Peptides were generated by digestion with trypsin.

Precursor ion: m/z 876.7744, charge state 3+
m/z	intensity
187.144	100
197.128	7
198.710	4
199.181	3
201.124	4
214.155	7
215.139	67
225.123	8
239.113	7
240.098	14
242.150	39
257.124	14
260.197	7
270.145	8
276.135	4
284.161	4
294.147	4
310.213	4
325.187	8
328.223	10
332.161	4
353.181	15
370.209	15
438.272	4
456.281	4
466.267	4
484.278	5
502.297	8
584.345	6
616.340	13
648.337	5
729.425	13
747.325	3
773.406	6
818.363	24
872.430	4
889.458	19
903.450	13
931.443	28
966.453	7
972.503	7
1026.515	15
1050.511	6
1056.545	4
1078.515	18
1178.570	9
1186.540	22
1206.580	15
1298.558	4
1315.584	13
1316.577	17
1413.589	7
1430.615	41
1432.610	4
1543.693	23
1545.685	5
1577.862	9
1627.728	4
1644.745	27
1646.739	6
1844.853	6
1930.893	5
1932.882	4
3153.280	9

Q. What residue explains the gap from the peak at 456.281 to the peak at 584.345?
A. That is a gap of 128.064, so it matches glutamine (Q) (residue mass 128.059).

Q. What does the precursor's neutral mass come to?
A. Neutral mass = 3 × (m/z − 1.00728) = 2627.301 Da.

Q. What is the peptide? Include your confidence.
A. TIIQQLSSLTLDEC[Carbamidomethyl]HC[Carbamidomethyl]LNNQLK, probability 0.99

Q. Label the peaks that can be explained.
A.
* 187.14 = a2
* 197.13 = b2-H2O
* 201.12 = int LS
* 214.16 = int IQ-CO
* 215.14 = b2
* 242.15 = int IQ
* 257.12 = int QQ
* 260.20 = y2
* 310.21 = b3-H2O
* 328.22 = b3
* 370.21 = int IQQ
* 438.27 = b4-H2O
* 456.28 = b4
* 502.30 = y4
* 584.35 = b5
* 616.34 = y5
* 729.43 = y6
* 872.43 = y7-NH3
* 889.46 = y7
* 966.45 = y16++
* 1026.52 = y8
* 1078.52 = y18-NH3++
* 1186.54 = y9
* 1298.56 = y10-NH3
* 1315.58 = y10
* 1316.58 = y10 13C
* 1413.59 = y11-NH3
* 1430.62 = y11
* 1543.69 = y12
* 1627.73 = y13-NH3
* 1644.75 = y13
* 1844.85 = y15